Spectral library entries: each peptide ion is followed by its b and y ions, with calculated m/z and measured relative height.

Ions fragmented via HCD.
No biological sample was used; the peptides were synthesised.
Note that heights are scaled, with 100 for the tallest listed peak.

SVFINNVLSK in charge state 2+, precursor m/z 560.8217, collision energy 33
(147.1128,22) [y1]  (187.1077,54) [b2]  (234.1448,25) [y2]  (334.1761,20) [b3]  (347.2289,28) [y3]  (446.2973,8) [y4]  (467.7715,3) [y8(2+)]  (561.3031,8) [b5]
(674.3832,98) [y6]  (787.4672,55) [y7]  (934.5356,100) [y8]

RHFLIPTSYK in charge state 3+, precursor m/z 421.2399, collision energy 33
(147.1128,26) [y1]  (147.5873,3) [b2(2+)]  (199.1077,11) [y3(2+)]  (221.1215,24) [b3(2+)]  (277.6635,12) [b4(2+)]  (294.1673,41) [b2]  (298.1579,12) [y5(2+)]  (310.1761,24) [y2]
(397.2082,35) [y3]  (441.2357,82) [b3]  (498.2558,26) [y4]  (554.3198,100) [b4]  (595.3086,74) [y5]  (667.4039,15) [b5]  (708.3926,5) [y6]

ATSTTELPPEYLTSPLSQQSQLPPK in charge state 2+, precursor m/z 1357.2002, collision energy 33
(147.1128,3) [y1]  (173.0921,7) [b2]  (244.1656,23) [y2]  (341.2183,100) [y3]  (454.3024,6) [y4]  (462.2195,4) [b5]  (591.2620,6) [b6]  (669.3930,6) [y6]
(704.3461,6) [b7]  (797.4516,6) [y7]  (1005.5308,26) [y18(2+)]  (1012.5422,9) [y9]  (1222.6790,28) [y11]  (1309.7111,12) [y12]  (1410.7587,10) [y13]  (1523.8428,4) [y14]
(1913.0015,6) [y17]

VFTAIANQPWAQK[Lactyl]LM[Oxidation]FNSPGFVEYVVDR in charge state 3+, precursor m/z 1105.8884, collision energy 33
(175.1190,50) [y1]  (247.1441,23) [b2]  (290.1459,8) [y2]  (348.1918,21) [b3]  (389.2143,22) [y3]  (419.2289,14) [b4]  (488.2827,19) [y4]  (532.3130,12) [b5]
(651.3461,30) [y5]  (780.3887,30) [y6]  (845.4516,17) [b8]  (879.4570,22) [y7]  (1083.5470,17) [y9]  (1180.5997,100) [y10]  (1267.6317,36) [y11]  (1268.6383,24) [b22(2+)]
(1381.6747,24) [y12]  (1528.7430,34) [y13]  (1675.7784,11) [y14]